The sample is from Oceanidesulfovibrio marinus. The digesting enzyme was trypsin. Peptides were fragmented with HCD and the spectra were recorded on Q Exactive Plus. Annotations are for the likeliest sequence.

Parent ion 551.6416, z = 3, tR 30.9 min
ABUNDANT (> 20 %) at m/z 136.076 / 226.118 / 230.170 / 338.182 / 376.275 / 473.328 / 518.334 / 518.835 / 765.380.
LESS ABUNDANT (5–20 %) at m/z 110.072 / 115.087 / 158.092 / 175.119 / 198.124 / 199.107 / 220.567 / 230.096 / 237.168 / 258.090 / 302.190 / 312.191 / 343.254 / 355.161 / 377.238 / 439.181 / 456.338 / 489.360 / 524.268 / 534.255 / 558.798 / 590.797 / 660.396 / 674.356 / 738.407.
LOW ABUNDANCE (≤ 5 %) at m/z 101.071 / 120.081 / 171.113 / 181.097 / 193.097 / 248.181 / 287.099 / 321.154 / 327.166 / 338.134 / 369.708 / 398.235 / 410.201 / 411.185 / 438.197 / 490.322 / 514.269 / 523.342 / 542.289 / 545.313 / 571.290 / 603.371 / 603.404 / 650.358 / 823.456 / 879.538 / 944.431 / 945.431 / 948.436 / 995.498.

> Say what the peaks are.
* 376.275 = y1
* 473.328 = y2
* 237.168 = y2++
* 343.254 = b1
* 456.338 = b2
* 603.371 = b3
* 660.396 = b4
* 823.456 = b5
* 995.498 = b7
* 287.099 = int. GDN
* 136.076 = immonium Y
* 230.170 = tag ion

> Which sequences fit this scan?
(tmt)-IIM(ox)GYGDNAPK(tmt), 99%

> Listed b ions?
b1, b2, b3, b4, b5 and b7.

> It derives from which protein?
DNA-directed RNA polymerase subunit beta (rpoB, A0ABX6NLD5), residues 731 to 741.

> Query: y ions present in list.
y1 and y2.

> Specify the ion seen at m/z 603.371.
The ion b3 accounts for m/z 603.371: the first 3 residues (IIM), charge 1+.